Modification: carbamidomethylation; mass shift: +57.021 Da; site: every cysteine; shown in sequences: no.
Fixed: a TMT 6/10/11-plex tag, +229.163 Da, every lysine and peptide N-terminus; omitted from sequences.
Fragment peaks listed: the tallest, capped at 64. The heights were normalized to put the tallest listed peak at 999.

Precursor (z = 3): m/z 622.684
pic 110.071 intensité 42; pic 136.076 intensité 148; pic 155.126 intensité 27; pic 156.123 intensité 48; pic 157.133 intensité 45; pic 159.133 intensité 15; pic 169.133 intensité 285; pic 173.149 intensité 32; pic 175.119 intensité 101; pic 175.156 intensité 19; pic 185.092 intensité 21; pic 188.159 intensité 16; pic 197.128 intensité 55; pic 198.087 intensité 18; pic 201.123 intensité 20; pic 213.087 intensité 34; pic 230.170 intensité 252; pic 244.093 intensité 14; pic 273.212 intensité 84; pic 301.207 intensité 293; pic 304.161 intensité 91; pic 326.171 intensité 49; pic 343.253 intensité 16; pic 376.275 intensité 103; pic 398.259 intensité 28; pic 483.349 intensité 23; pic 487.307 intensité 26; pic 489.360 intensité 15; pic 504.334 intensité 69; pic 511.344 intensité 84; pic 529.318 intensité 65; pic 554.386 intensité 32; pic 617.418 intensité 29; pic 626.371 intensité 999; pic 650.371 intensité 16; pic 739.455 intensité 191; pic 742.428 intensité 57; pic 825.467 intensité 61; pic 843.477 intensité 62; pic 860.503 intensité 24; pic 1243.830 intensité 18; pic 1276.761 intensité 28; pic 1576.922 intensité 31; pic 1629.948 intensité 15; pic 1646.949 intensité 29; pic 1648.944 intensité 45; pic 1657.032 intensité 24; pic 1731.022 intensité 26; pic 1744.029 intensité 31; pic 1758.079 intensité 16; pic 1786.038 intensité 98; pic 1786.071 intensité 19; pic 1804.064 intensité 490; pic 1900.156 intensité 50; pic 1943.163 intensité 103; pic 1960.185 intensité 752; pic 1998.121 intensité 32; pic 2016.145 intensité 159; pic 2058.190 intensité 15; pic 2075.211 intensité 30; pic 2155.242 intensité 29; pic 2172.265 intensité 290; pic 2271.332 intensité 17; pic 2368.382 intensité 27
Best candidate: LGEVNTYAGDLQK
Assignment confidence: 90%
Modifications: only the fixed ones
Chemical formula: C77[13C]8H138N18[15N]2O26
Explained intensity: 15%
Bond coverage: 8 of 12
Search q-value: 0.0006
From protein: Apolipoprotein A-IV (APOA4, P06727)
Position in protein: 66-78
Residues the ladder does not order: G2-E3, V4-N5, A8-D10
What each peak is: 230.170 = intact tag | 136.076 = immonium Y | 376.275 = y(1) | 504.334 = y(2) | 529.318 = b(3) | 843.477 = b(6) | 825.467 = b(6)-H2O | 742.428 = b(5) | 617.418 = y(3) | 487.307 = y(2)-NH3 | 860.503 = y(6) | 343.253 = b(1)

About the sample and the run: Material from Homo sapiens was analysed. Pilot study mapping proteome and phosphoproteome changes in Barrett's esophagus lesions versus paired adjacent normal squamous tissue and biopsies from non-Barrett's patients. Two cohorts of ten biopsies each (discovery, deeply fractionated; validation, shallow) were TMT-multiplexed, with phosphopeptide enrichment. Digestion enzyme: trypsin. The data come from Q Exactive HF-X. Fragment peaks have been charge-reduced to 1+ wherever their charge could be determined.